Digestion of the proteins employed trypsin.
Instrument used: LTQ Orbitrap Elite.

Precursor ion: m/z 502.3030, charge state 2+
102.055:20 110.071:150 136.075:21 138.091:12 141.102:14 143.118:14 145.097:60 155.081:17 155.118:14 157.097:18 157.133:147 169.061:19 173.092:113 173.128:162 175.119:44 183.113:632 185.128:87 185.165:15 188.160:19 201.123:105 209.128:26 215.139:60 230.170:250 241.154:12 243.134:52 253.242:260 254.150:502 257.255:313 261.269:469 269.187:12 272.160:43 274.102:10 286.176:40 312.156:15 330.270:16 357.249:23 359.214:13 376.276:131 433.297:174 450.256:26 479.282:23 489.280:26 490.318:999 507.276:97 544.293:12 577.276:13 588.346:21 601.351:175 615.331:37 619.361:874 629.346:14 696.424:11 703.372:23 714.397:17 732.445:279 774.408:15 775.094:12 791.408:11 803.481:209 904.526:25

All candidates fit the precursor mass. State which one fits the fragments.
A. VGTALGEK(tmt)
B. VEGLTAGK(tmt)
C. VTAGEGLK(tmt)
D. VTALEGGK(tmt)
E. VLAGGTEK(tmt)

D (VTALEGGK(tmt)).

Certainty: 99%
Fragment matches: 376.276 [y1 +K(tmt)]; 433.297 [y2 +G]; 490.318 [y3 +G]; 619.361 [y4 +E]; 732.445 [y5 +L]; 803.481 [y6 +A]; 904.526 [y7 +T]; 201.123 [b2 +VT]; 272.160 [b3 +A]; 601.351 [y4-H2O]; 183.113 [b2-H2O]; 254.150 [b3-H2O]; 173.128 [a2]; 145.097 [int. TA-CO]; 155.081 [int. TA-H2O]; 157.133 [int. AL-CO]; 173.092 [int. TA]; 185.128 [int. AL]; 215.139 [int. LE-CO]; 243.134 [int. LE]; 286.176 [int. TAL]; 102.055 [Imm-E]; 230.170 [whole tag]